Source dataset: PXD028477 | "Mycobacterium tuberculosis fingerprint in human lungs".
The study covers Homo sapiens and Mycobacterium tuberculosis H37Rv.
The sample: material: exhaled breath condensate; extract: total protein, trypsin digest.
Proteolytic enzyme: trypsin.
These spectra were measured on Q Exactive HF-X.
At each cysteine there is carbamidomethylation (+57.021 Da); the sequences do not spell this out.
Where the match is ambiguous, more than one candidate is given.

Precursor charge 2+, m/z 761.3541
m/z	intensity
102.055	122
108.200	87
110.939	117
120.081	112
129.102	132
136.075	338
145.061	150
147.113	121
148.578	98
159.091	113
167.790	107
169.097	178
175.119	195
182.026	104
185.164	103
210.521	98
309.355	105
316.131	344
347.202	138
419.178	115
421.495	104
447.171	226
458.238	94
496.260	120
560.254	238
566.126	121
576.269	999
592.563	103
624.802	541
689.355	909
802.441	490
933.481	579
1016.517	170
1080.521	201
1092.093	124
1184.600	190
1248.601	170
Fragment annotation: 102.06 Imm-E, 145.06 b2, 169.10 internal PA, 175.12 y1, 316.13 internal PAM(ox), 347.20 y3, 447.17 internal PAM(ox)M, 458.24 y9-H2O²⁺, 560.25 internal PAM(ox)ML, 576.27 y6, 624.80 y12²⁺, 689.36 y7, 802.44 y8, 933.48 y9, 1016.52 y10-CH4SO, 1080.52 y10, 1184.60 y12-CH4SO, 1248.60 y12
Proposed sequence: SGEPAM(ox)MLIGGDATR, 98%
Mods: oxidation on M6
Formula: C61H104N18O23S2
Calculated monoisotopic mass: 1520.6963 Da
Mass error: -1.8 ppm
Intensity explained: 72%
Bonds covered: 9 of 14
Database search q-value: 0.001
From protein: Putative acetolactate synthase large subunit IlvX (ilvX, O53554)
Location: 193-207
Observed mass: 1520.694 Da